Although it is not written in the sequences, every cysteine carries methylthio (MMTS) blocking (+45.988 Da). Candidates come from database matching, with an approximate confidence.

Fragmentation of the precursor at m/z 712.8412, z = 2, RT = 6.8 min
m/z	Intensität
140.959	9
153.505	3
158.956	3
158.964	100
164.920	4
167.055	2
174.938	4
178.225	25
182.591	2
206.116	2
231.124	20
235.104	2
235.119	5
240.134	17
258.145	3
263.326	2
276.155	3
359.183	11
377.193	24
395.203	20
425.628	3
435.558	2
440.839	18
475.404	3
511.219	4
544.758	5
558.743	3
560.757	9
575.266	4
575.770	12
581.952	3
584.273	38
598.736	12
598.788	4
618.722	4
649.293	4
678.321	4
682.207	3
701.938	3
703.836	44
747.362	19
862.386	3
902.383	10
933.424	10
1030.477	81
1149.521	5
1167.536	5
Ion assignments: [(276.155, "y(2)"), (747.362, "y(6)"), (862.386, "y(7)"), (933.424, "y(8)"), (1030.477, "y(9)"), (1167.536, "y(10)"), (584.273, "y(10)^2"), (258.145, "b(2)"), (395.203, "b(3)"), (678.321, "b(6)"), (1149.521, "b(10)"), (575.266, "b(10)^2"), (240.134, "b(2)-H2O"), (377.193, "b(3)-H2O"), (703.836, "precursor-H2O^2"), (235.119, "HP internal")]
Top candidate: EKHPADAREDEK (99%)
Mods: none
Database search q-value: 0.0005
From protein: Elongin-A (Eloa, Q8CB77)
Protein's organism: Mus musculus
Neutral mass: 1423.668 Da

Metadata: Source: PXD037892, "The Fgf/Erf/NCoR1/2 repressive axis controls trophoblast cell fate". Source organism: Mus musculus. Enzymatic digestion was performed using trypsin. Dissociation method: HCD.